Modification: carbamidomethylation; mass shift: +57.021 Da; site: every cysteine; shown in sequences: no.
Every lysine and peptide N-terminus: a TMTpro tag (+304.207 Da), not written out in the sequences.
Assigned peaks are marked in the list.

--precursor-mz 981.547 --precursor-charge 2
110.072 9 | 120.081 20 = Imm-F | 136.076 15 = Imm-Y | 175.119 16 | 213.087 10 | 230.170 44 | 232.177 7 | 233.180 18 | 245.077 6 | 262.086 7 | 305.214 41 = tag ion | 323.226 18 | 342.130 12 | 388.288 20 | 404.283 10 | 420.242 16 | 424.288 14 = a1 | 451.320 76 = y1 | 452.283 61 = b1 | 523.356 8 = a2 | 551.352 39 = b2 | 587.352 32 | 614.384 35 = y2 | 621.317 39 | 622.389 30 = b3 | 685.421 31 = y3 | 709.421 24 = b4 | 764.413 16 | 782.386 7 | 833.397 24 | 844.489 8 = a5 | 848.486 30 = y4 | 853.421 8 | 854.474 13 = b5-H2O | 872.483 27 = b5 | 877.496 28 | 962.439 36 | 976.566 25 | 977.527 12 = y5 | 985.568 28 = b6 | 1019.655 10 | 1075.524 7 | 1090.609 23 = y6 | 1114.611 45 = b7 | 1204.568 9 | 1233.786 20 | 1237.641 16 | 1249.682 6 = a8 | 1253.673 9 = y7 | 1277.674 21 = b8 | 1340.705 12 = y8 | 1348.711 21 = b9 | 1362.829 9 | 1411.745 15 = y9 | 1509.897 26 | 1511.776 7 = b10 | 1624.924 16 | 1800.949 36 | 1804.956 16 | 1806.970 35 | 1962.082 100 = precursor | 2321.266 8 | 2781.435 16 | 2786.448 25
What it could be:
1) FVASYLEYAYK | 0.99
PTMs: only the fixed ones
Calculated monoisotopic mass: 1961.0795 Da
Bonds covered: 10 of 10
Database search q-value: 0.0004
Neutral mass: 1961.079 Da

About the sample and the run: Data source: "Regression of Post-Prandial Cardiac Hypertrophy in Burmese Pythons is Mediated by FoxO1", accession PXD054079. The sample was taken from Python bivittatus. Sample details: material: heart ventricle tissue; mixed: pooled feeding timepoints (TMT multiplex). Proteolysis: trypsin. Measurements were performed with Q Exactive HF-X as the instrument. These are deconvoluted peaks, so an ion of higher charge, the precursor included, can appear at its 1+ m/z.